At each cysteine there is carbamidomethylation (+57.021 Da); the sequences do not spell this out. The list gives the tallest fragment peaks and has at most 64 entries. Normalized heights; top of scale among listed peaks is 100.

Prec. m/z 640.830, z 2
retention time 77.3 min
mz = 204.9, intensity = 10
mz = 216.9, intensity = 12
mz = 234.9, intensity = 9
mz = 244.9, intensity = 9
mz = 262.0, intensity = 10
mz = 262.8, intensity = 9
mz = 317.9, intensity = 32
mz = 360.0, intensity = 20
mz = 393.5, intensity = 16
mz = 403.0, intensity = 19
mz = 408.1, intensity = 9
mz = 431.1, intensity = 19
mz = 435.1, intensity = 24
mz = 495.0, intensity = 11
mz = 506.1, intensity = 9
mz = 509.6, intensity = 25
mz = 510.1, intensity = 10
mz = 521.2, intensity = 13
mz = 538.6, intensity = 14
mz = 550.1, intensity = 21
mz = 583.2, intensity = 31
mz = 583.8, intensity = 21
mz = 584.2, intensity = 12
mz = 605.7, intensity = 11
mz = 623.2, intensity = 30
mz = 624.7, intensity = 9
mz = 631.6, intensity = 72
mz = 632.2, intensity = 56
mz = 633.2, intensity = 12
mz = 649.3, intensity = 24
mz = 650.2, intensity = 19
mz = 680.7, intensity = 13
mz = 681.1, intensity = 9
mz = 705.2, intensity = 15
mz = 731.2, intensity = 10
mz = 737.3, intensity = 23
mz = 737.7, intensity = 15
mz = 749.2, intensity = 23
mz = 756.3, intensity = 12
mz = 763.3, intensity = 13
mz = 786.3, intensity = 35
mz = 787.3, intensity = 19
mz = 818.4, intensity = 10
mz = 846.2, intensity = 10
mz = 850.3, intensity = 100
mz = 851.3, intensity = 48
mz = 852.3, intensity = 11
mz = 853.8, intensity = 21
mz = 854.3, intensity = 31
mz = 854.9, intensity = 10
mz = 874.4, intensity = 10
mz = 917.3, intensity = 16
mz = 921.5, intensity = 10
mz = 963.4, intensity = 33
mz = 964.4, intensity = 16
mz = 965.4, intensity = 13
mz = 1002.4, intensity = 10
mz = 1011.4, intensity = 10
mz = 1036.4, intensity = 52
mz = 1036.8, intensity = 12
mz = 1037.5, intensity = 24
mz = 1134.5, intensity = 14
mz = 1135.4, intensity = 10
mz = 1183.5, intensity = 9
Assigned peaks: y7 (850.3), precursor-18^2 (631.6), y7 iso1 (851.3), y8 (963.4), b3 (317.9), y6 (749.2), b4 (431.1), y8 iso1 (964.4), y9^2 (538.6), b10 (1134.5), b2 (204.9), y6-18 (731.2), b9-17 (1002.4), y2 (262.0), b10 iso1 (1135.4), y2-17 (244.9), y4 (506.1)
First choice: FGLLTNELMDK
Conf.: 0.98
Elemental formula: C57H93N13O18S
Calculated mass: 1279.6482 Da
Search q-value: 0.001
Neutral mass: 1279.645 Da

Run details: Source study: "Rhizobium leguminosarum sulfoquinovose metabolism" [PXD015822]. Organism(s): Rhizobium cf. leguminosarum. Sample details: material: whole cell lysate; treatment: sulfoquinovose. Proteolysis: trypsin. For these measurements the instrument was LTQ Orbitrap Elite and fragmentation was done by CID. MS2 resolution: low (0.5 m/z tolerance).